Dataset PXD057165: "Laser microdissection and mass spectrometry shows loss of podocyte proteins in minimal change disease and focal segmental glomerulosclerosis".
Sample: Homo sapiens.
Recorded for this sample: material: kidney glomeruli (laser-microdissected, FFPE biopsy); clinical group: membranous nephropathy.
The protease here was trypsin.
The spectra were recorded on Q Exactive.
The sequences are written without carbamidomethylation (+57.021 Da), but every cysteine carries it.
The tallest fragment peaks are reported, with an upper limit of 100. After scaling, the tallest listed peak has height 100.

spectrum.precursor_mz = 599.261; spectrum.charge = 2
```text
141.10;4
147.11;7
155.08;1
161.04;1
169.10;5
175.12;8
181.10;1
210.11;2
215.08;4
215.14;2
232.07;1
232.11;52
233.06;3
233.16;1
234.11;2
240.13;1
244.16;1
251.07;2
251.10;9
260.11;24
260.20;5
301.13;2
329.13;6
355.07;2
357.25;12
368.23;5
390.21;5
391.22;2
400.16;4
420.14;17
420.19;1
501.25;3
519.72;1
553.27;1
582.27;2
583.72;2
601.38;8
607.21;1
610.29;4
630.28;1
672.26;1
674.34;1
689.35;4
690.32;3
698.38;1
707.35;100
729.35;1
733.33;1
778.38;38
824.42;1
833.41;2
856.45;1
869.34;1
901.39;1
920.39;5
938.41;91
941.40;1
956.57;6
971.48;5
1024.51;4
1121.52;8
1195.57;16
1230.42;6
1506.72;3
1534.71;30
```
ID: CVCAPGYGGTR
Confidence in the match: high
Modifications: only the fixed ones | Elemental formula: C48H76N16O16S2 | Calculated mass: 1196.5067 Da | Matched intensity: 66% | Cleavages seen: 7 of 10 | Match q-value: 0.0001 | From protein: Protein crumbs homolog 2 (CRB2, Q5IJ48) | Protein positions: 170-180 | Species: Homo sapiens | Stretches of unproven order: C1-V2, G8-T10
Explained peaks:
- 141.10: int(AP-28)
- 155.08: int(PG)
- 169.10: int(AP)
- 175.12: y1
- 232.07: int(CA)
- 232.11: a2
- 260.11: b2
- 329.13: int(CAP)
- 390.21: y4
- 420.14: b3
- 553.27: y5
- 610.29: y6
- 690.32: y7-17
- 707.35: y7
- 778.38: y8
- 938.41: y9